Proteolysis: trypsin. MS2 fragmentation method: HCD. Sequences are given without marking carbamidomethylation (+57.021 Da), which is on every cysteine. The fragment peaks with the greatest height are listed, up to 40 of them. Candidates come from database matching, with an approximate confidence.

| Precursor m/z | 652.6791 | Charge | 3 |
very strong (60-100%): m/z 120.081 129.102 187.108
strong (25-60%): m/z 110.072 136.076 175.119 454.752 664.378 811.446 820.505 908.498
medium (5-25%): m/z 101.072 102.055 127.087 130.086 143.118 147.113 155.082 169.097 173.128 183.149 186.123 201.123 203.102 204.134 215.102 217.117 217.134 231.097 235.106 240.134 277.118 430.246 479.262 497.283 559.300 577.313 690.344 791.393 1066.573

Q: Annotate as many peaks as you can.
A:
y1 +K	147.113
y2 +G	204.134
y4 +FQ	479.262
y4++	240.134
y6 +GK	664.378
y7 +F	811.446
y8 +P	908.498
y8++	454.752
y10 +SA	1066.573
b2 +DV	215.102
b6	690.344
b7 +T	791.393
y1-H2O	129.102
y1-NH3	130.086
y2-H2O	186.123
a2	187.108
int(AP)	169.097
int(TV-CO)	173.128
int(TV)	201.123
int(FE)	277.118
int(PFGK)	430.246
int(PFGKF)	577.313
imm Q	101.072
imm E	102.055
imm F	120.081

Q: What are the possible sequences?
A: DVFEKATVSAPFGKFQGK
Match probability: 99%